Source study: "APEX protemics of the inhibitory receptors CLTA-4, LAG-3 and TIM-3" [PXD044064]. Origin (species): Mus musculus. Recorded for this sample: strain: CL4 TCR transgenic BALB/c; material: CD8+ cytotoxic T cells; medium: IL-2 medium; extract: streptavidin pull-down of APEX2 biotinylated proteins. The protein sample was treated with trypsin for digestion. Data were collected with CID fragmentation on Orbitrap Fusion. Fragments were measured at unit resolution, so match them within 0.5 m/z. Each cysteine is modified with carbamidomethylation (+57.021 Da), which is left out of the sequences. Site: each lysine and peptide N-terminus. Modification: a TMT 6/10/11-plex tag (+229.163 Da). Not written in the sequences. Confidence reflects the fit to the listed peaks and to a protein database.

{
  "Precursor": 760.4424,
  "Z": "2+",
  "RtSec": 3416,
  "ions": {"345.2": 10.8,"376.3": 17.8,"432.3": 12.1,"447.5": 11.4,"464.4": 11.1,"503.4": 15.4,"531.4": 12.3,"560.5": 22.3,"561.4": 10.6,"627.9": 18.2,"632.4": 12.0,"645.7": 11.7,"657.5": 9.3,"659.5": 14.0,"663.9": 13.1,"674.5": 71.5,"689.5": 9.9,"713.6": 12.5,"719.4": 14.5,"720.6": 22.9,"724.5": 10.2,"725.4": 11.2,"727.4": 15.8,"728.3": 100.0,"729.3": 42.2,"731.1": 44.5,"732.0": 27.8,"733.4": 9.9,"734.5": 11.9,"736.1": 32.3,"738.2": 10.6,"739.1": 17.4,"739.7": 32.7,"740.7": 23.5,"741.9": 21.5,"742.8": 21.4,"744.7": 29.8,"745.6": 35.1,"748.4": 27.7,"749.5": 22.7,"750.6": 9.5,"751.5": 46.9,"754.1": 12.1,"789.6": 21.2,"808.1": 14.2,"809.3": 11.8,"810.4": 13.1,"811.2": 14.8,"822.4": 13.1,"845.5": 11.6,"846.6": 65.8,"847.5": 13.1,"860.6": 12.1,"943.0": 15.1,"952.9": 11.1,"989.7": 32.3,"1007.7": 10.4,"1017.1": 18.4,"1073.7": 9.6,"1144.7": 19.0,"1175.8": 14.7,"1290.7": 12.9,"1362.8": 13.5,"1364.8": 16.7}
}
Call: DSVTVDNLAK
Posterior probability: 99%
Monoisotopic mass: 1518.8659 Da
Error: +2.8 ppm
Cleavages seen: 9 of 9
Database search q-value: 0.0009
Source protein: Proliferation marker protein Ki-67 (Mki67, E9PVX6)
Residues: 2411-2420
Interpreted peaks:
345.2 → b1
376.3 → y1
432.3 → b2
447.5 → y2
503.4 → a3
531.4 → b3
560.5 → y3
561.4 → y3 isotope
632.4 → b4
657.5 → y4-NH3
674.5 → y4
713.6 → b5-H2O
751.5 → p-H2O^2
789.6 → y5
846.6 → b6
847.5 → b6 isotope
989.7 → y7
1073.7 → b8
1144.7 → b9
1175.8 → y9